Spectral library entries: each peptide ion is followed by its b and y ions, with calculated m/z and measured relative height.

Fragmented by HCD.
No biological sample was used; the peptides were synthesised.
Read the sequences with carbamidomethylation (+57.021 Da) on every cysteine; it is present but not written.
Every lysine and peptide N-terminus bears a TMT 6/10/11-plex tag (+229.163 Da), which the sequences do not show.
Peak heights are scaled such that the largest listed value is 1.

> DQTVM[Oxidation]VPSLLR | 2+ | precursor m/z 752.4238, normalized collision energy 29
> 175.119 1.000 (y1)
> 288.203 0.090 (y2)
> 345.197 0.930 (b1)
> 401.287 0.050 (y3)
> 416.241 0.040 (y7++)
> 473.256 0.340 (b2)
> 488.319 0.040 (y4)
> 574.303 0.320 (b3)
> 585.372 0.400 (y5)
> 673.372 0.380 (b4)
> 684.440 0.180 (y6)
> 820.407 0.220 (b5)
> 831.476 0.100 (y7)
> 919.476 0.310 (b6)
> 930.544 0.060 (y8)
> 1031.592 0.070 (y9)
> 1103.560 0.040 (b8)
> 1159.650 0.140 (y10)
> 1216.645 0.050 (b9)
> 1329.729 0.080 (b10)

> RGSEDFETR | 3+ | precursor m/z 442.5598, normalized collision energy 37
> 175.119 0.260 (y1)
> 193.639 0.050 (b1++)
> 265.666 0.020 (b3++)
> 276.167 0.570 (y2)
> 276.642 0.020 (y4++)
> 330.187 0.090 (b4++)
> 387.701 1.000 (b5++)
> 405.209 0.140 (y3)
> 461.235 0.120 (b6++)
> 525.756 0.230 (b7++)
> 552.278 0.270 (y4)
> 576.280 0.030 (b8++)
> 659.367 0.020 (b4)
> 667.305 0.130 (y5)
> 774.394 0.090 (b5)
> 796.347 0.030 (y6)
> 883.379 0.010 (y7)
> 921.463 0.030 (b6)
> 940.401 0.040 (y8)

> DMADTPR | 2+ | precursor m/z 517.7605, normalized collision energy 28
> 175.119 0.110 (y1)
> 272.172 0.050 (y2)
> 345.197 0.100 (b1)
> 373.219 0.900 (y3)
> 476.238 0.040 (b2)
> 488.246 0.050 (y4)
> 547.275 0.030 (b3)
> 662.302 1.000 (b4)
> 690.324 0.120 (y6)
> 763.349 0.150 (b5)

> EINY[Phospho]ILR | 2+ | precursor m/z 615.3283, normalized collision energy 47
> 175.119 0.940 (y1)
> 288.203 0.160 (y2)
> 359.213 0.530 (b1)
> 401.287 0.060 (y3)
> 472.297 0.290 (b2)
> 586.340 1.000 (b3)
> 644.317 0.030 (y4)
> 758.360 0.040 (y5)
> 829.369 0.200 (b4)
> 871.444 0.070 (y6)
> 942.453 0.020 (b5)

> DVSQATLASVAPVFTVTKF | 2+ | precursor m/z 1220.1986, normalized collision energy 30
> 345.197 0.150 (b1)
> 444.266 0.250 (b2)
> 523.344 0.150 (y2)
> 531.298 0.150 (b3)
> 624.392 0.260 (y3)
> 659.356 0.240 (b4)
> 723.460 0.090 (y4)
> 730.393 0.440 (b5)
> 824.508 0.160 (y5)
> 831.441 0.330 (b6)
> 944.525 0.500 (b7)
> 971.576 0.160 (y6)
> 1015.562 0.790 (b8)
> 1070.645 0.030 (y7)
> 1102.594 0.360 (b9)
> 1137.659 0.550 (b18++)
> 1167.698 1.000 (y8)
> 1201.663 0.440 (b10)
> 1238.735 0.850 (y9)
> 1272.700 0.800 (b11)
> 1337.803 0.200 (y10)
> 1424.835 0.340 (y11)
> 1468.821 0.040 (b13)
> 1495.872 0.340 (y12)
> 1608.956 0.120 (y13)
> 1710.004 0.120 (y14)
> 1781.041 0.060 (y15)
> 1996.132 0.030 (y17)

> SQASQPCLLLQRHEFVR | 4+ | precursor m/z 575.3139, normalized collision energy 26
> 445.261 0.110 (b2)
> 486.262 0.010 (y7++)
> 516.298 0.200 (b3)
> 523.289 0.490 (y12+++)
> 542.804 0.040 (y8++)
> 599.346 0.080 (y9++)
> 603.330 0.120 (b4)
> 655.888 0.090 (y10++)
> 731.389 0.170 (b5)
> 735.904 0.090 (y11++)
> 784.430 1.000 (y12++)
> 848.459 0.030 (y13++)

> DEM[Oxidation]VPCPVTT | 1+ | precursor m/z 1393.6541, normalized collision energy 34
> 221.113 0.076 (y2)
> 345.197 0.283 (b1)
> 417.234 0.380 (y4)
> 474.240 0.620 (b2)
> 577.265 0.065 (y5)
> 621.275 1.000 (b3)
> 674.318 0.250 (y6)
> 720.344 0.598 (b4)
> 773.386 0.043 (y7)
> 817.396 0.043 (b5)
> 977.427 0.141 (b6)
> 1074.480 0.011 (b7)
> 1173.548 0.054 (b8)
> 1274.596 0.011 (b9)

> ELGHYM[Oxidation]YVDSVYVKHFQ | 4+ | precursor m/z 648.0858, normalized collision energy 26
> 147.076 0.360 (y1)
> 294.145 0.470 (y2)
> 333.692 0.650 (b4++)
> 394.734 0.140 (y4++)
> 415.224 0.570 (b5++)
> 431.204 0.540 (y3)
> 444.269 0.120 (y5++)
> 488.742 0.620 (b6++)
> 525.800 0.170 (y6++)
> 529.318 0.220 (b3)
> 570.273 0.320 (b7++)
> 618.851 0.440 (y8++)
> 619.807 0.290 (b8++)
> 666.377 0.870 (b4)
> 676.364 0.560 (y9++)
> 677.321 0.490 (b9++)
> 687.675 0.100 (y14+++)
> 720.380 1.000 (b14+++)
> 720.837 0.210 (b10++)
> 725.898 0.400 (y10++)
> 766.066 0.220 (b15+++)
> 770.371 0.230 (b11++)
> 788.462 0.190 (y4)
> 807.430 0.830 (y11++)
> 851.903 0.230 (b12++)
> 880.948 0.350 (y12++)

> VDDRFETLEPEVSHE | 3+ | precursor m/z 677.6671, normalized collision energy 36
> 148.060 0.040 (y1)
> 285.119 0.810 (y2)
> 329.239 0.060 (b1)
> 349.161 0.020 (y6++)
> 358.200 0.070 (b4++)
> 372.151 0.380 (y3)
> 431.735 0.020 (b5++)
> 444.266 0.350 (b2)
> 471.220 0.070 (y4)
> 496.256 0.100 (b6++)
> 546.780 0.100 (b7++)
> 559.292 0.140 (b3)
> 600.262 0.020 (y5)
> 603.322 0.170 (b8++)
> 667.843 0.940 (b9++)
> 697.315 0.120 (y6)
> 716.370 0.140 (b10++)
> 736.854 0.020 (y12++)
> 780.891 1.000 (b11++)
> 794.368 0.040 (y13++)
> 830.425 0.270 (b12++)
> 873.941 0.270 (b13++)
> 939.442 0.010 (y8)
> 1040.490 0.010 (y9)
> 1205.636 0.010 (b8)
> 1334.679 0.040 (b9)

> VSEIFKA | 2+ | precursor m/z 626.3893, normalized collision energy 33
> 329.239 0.810 (b1)
> 416.271 0.170 (b2)
> 447.313 0.170 (y2)
> 545.313 0.430 (b3)
> 581.865 0.810 (b6++)
> 594.381 0.370 (y3)
> 658.397 0.420 (b4)
> 707.465 0.340 (y4)
> 805.466 0.190 (b5)
> 836.508 0.150 (y5)
> 923.540 1.000 (y6)

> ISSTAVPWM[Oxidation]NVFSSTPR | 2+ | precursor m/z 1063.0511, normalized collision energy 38
> 175.119 0.050 (y1)
> 272.172 0.140 (y2)
> 343.254 0.410 (b1)
> 373.219 0.060 (y3)
> 430.286 0.200 (b2)
> 460.251 0.050 (y4)
> 517.318 0.170 (b3)
> 547.283 0.050 (y5)
> 618.366 0.400 (b4)
> 689.403 1.000 (b5)
> 694.352 0.070 (y6)
> 788.472 0.910 (b6)
> 793.420 0.030 (y7)
> 885.524 0.020 (b7)
> 907.463 0.060 (y8)
> 1071.604 0.020 (b8)
> 1337.631 0.020 (y11)

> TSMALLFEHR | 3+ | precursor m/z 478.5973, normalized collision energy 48
> 156.593 0.020 (y2++)
> 175.119 0.550 (y1)
> 294.648 0.010 (y4++)
> 312.178 0.470 (y2)
> 331.218 0.280 (b1)
> 418.250 1.000 (b2)
> 441.220 0.130 (y3)
> 549.290 0.940 (b3)
> 588.289 0.240 (y4)
> 620.328 0.640 (b4)
> 701.373 0.100 (y5)
> 733.412 0.060 (b5)
> 814.457 0.020 (y6)

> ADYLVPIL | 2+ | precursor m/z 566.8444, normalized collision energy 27
> 132.102 0.010 (y1)
> 245.186 0.040 (y2)
> 342.239 0.560 (y3)
> 416.234 0.020 (b2)
> 441.307 0.010 (y4)
> 579.298 0.040 (b3)
> 692.382 0.300 (b4)
> 791.450 1.000 (b5)
> 1001.587 0.020 (b7)

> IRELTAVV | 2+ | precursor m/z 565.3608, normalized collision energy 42
> 118.086 0.200 (y1)
> 217.155 0.260 (y2)
> 343.254 0.110 (b1)
> 371.245 0.120 (b4++)
> 421.768 0.850 (b5++)
> 457.287 1.000 (b6++)
> 499.355 0.060 (b2)
> 506.821 0.290 (b7++)
> 628.398 0.070 (b3)
> 741.482 0.050 (b4)
> 787.467 0.050 (y7)
> 842.530 0.300 (b5)
> 913.567 0.480 (b6)
> 1012.635 0.040 (b7)